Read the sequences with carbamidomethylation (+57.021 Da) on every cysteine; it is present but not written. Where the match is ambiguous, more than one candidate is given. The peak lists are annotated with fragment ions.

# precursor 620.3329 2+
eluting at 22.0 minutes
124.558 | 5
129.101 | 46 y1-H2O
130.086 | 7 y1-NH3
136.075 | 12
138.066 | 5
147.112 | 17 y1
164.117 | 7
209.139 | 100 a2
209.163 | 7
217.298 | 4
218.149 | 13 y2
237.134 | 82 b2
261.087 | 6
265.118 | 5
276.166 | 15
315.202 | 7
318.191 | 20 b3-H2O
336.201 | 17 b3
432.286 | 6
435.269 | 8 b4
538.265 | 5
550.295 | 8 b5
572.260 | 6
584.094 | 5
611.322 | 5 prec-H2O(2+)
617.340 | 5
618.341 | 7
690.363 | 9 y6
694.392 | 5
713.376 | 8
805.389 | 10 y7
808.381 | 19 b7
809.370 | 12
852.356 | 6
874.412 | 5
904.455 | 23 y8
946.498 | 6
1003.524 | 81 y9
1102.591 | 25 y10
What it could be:
1. HVVVDEELTAK: confident, 99%
Molecular formula: C54H90N14O19
Calculated mass: 1238.6507 Da
Precursor mass error: +0.5 ppm
Source protein: Integrin-linked protein kinase homolog pat-4 (pat-4, Q9TZC4)
Protein positions: 339-349
Protein's organism: Caenorhabditis elegans
Order not shown by the fragments: L8-T9

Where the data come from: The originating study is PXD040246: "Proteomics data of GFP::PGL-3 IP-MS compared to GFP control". Source species: Caenorhabditis elegans. Experimental condition: material: embryos; treatment: heat stress (26 °C); extract: GFP-Trap immunoprecipitation. Protein cleavage by trypsin. Tandem mass spectra were obtained on Orbitrap Exploris 480 by means of HCD fragmentation.